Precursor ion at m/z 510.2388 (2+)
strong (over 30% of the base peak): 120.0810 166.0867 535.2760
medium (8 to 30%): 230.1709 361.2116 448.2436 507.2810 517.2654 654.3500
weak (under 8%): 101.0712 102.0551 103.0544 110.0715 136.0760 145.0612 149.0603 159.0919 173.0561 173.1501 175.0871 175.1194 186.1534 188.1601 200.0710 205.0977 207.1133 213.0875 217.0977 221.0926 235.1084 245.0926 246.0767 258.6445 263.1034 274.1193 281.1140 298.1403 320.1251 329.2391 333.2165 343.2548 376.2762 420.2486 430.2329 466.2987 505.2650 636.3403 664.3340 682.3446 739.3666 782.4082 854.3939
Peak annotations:
166.0867  y1 +F
281.1140  y2 +D
361.2116  b1 +[+229.1629]-M
448.2436  b2 +S
535.2760  b3 +S
682.3446  b4 +F
739.3666  b5 +G
854.3939  b6 +D
263.1034  y2-H2O
320.1251  y3-H2O
430.2329  b2-H2O
517.2654  b3-H2O
664.3340  b4-H2O
333.2165  a1
420.2486  a2
507.2810  a3
654.3500  a4
145.0612  internal-GD-CO
173.0561  internal-GD
205.0977  internal-FG
207.1133  internal-SF-CO
217.0977  internal-SF-H2O
235.1084  internal-SF
120.0810  imm F
230.1709  intact tag
Rank 1: [+229.1629]-MSSFGDF - 99%
Chemical formula: C43[13C]4H67N8[15N]O14S; Calculated mass: 1018.4633 Da; Mass error: -0.2 ppm; Backbone bonds with an ion: 6 of 6; Protein: Bifunctional purine biosynthesis protein ATIC (ATIC, P31939); Protein positions: 312-318; Organism: Homo sapiens; Precursor neutral mass: 1018.463 Da

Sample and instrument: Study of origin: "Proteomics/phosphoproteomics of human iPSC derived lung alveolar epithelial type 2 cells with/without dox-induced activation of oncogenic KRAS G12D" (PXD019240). Taxonomy: Homo sapiens. Recorded for this sample: strain: iPSC line with NKX2-1 GFP and SFTPC tdTomato reporters; material: iPSC-derived alveolar epithelial type 2 cells; genotype: doxycycline-inducible KRAS G12D in AAVS1; extract: whole proteome; tmt mix: doxycycline vs vehicle. Digestion was done with trypsin. The peptides were measured on Q Exactive HF-X. These are deconvoluted peaks, so an ion of higher charge, the precursor included, can appear at its 1+ m/z.